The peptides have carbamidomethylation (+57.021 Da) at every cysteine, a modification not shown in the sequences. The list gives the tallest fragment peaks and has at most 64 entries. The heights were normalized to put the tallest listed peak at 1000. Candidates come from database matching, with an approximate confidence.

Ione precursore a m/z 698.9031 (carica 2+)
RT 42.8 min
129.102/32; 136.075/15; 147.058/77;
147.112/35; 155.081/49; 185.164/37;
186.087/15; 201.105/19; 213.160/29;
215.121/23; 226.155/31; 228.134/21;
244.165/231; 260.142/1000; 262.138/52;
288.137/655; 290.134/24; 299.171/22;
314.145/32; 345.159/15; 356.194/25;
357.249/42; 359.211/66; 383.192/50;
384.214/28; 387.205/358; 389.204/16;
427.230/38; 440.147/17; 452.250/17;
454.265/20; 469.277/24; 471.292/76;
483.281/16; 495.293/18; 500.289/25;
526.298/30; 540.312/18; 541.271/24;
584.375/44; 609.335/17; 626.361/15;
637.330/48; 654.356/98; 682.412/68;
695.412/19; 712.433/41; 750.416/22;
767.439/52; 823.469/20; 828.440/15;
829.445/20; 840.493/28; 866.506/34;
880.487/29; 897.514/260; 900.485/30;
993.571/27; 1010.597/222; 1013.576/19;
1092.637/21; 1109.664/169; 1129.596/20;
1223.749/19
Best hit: [+43.0058]-MLVLGQQLNLPK (confidence 85%); or none of these (confidence 15%)
PTMs: carbamylation on the N-terminus
Chemical formula: C62H109N17O17S
Calculated monoisotopic mass: 1395.7908 Da
Precursor error: +0.6 ppm
Share of listed intensity explained: 81%
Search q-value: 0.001
Peaks accounted for: y(1) 147.112; y(2) 244.165; y(3) 357.249; y(4) 471.292; y(5) 584.375; y(6) 712.433; y(7) 840.493; y(8) 897.514; y(9) 1010.597; y(10) 1109.664; b(2) 288.137; b(3) 387.205; b(4) 500.289; y(1)-18 129.102; y(2)-18 226.155; y(4)-17 454.265; y(6)-17 695.412; y(7)-17 823.469; y(8)-17 880.487; y(9)-17 993.571; y(10)-17 1092.637; a(1) 147.058; a(2) 260.142; a(3) 359.211; int(LV-28) 185.164; int(GQ) 186.087; int(LV) 213.160; int(LN) 228.134; int(LGQ) 299.171; int(GQQ) 314.145; int(QLN) 356.194; int(LGQQ) 427.230; int(QLNL) 469.277

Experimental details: Sample source (organism): Prevotella intermedia ATCC 25611 = DSM 20706. Experimental condition: strain: ATCC 25611; medium: brain-heart infusion and tryptic soy broth with hemin, vitamin K and cysteine; time: 24 h growth. Enzymatic digestion was performed using trypsin. Instrument | Orbitrap Fusion Lumos.